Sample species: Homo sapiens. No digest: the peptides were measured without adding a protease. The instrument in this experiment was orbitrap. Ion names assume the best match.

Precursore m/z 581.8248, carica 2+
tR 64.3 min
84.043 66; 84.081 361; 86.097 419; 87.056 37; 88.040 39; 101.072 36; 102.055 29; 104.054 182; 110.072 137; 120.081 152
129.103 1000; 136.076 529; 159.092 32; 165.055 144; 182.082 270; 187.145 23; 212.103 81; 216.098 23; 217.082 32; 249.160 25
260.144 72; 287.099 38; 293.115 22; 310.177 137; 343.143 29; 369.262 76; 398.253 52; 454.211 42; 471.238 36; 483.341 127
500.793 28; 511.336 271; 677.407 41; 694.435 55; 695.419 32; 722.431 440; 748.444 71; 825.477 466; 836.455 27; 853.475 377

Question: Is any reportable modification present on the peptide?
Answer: No, nothing to report.

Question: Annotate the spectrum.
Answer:
y1	182.082
y2	310.177
b3	398.253
b4	511.336
b6	722.431
b7	853.475
b7-NH3	836.455
a4	483.341
a6	694.435
a7	825.477
int PN	212.103
int MK	260.144
int PNM	343.143
int PNMK	471.238
imm K-NH3	84.081
imm L/I	86.097
imm N	87.056
imm Q	101.072
imm M	104.054
imm Y	136.076

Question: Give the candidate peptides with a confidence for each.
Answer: RLQLPNMKY, 99%

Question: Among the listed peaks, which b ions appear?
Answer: b3, b4, b6 and b7.

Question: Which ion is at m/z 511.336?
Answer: Peak at m/z 511.336, assigned b4: the first 4 residues (RLQL), charge 1+.

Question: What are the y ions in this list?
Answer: y1 and y2.

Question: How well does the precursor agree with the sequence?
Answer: The error is +1.9 ppm, given a calculated m/z of 581.8237.